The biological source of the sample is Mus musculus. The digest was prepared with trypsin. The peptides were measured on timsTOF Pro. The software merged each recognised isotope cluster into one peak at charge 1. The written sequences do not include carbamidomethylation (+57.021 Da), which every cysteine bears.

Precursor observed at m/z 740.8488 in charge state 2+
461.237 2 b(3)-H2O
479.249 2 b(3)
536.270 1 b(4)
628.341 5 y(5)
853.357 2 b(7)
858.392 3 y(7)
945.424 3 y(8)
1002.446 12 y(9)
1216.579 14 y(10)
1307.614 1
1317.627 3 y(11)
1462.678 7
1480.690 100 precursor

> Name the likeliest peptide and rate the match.
1. YTK(+86.04)GSDDPDQIR | 90%

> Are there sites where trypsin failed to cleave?
None present.

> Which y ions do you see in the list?
y5, y7, y8, y9, y10 and y11.

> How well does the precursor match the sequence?
Calc. m/z 740.8494, error -0.7 ppm.